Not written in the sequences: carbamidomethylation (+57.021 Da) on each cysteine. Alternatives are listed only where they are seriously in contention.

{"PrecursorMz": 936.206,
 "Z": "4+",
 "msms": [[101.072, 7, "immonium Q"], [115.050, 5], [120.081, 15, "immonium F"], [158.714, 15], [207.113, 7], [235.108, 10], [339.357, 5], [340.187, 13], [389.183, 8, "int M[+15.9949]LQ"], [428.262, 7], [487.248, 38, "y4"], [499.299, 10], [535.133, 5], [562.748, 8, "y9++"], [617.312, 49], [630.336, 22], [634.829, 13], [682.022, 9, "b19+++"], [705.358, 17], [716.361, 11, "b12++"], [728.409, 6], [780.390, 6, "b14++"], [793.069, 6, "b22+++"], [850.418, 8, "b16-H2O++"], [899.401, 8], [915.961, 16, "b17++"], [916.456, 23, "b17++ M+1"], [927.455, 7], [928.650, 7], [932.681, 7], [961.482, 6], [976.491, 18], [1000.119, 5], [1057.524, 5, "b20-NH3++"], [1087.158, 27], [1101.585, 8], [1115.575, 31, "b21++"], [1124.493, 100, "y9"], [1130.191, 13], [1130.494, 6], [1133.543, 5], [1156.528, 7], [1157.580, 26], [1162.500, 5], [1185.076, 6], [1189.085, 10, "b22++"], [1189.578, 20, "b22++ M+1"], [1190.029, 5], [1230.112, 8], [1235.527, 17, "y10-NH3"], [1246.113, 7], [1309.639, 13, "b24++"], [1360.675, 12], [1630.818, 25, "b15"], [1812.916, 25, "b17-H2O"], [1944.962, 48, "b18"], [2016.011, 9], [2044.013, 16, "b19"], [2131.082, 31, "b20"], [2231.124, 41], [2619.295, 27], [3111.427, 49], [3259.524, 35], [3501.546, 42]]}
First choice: RYCVRPNSGIIDAGASINVSVM[+15.9949]LQPFDYDPNEK - very likely
Mods: oxidation on M22
Bond coverage: 11 of 32
Source protein: Vesicle-associated membrane protein-associated protein B/C (VAPB, O95292)
Protein's organism: Homo sapiens
Residues the ladder does not order: R1-D12, A13-G14, S16-I17, L23-Q24, P25-D29, P30-K33

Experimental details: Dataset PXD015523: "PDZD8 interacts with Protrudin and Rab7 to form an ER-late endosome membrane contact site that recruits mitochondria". Derived from Homo sapiens. Recorded for this sample: strain: HCT116; material: cells; treatment: DSP crosslinking; extract: immunoprecipitation, on-bead tryptic digest. Proteins were subjected to digestion with trypsin. Acquired on Q Exactive Plus. The peak lists were processed by MaxQuant, which moves fragments of known charge to their 1+ m/z.